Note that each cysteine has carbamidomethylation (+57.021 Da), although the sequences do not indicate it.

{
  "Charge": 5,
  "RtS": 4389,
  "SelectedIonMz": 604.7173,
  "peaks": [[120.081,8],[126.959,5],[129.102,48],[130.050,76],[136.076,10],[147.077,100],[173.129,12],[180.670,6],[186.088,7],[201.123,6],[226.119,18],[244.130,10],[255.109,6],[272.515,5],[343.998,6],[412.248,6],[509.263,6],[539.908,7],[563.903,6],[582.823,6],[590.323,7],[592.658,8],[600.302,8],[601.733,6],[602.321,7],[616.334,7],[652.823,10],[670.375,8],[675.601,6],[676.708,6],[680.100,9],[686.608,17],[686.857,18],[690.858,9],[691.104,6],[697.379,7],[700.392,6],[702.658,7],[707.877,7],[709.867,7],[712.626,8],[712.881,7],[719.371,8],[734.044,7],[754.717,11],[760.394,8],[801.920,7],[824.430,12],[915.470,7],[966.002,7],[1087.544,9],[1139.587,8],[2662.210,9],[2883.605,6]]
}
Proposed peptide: DKTSEAKEKASEIGKSLQDGASKVGQSIQ
Reliability: strong
Monoisotopic mass: 3018.5469 Da; Matched intensity: 45%; Cleavages seen: 8 of 28; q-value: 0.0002; Source protein: Ankyrin-1-like isoform X1 (LOC113497879, A0A7E5VYS0); Organism: Trichoplusia ni; Precursor neutral mass: 3018.550 Da
Peak assignments: 147.077 y1; 244.130 b2; 760.394 b7; 509.263 b9++; 652.823 b12++; 801.920 b15++; 966.002 b18++; 1087.544 b21++; 130.050 y1-NH3; 600.302 y12-H2O++; 226.119 b2-H2O; 173.129 SL-CO internal; 186.088 GQ internal; 201.123 SL internal

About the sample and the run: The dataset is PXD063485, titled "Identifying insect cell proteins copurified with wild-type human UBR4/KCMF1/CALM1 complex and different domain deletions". Sample from Trichoplusia ni. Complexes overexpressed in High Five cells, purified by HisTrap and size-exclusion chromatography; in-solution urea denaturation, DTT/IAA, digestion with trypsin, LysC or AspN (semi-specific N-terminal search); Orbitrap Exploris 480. Recorded for this sample: strain: High Five cells; material: purified recombinant human UBR4/KCMF1/CALM1 complex with copurified insect proteins; extract: HisTrap affinity and size-exclusion purification. Proteolysis: Asp-N. Spectra from Orbitrap Exploris 480, fragmentation method HCD.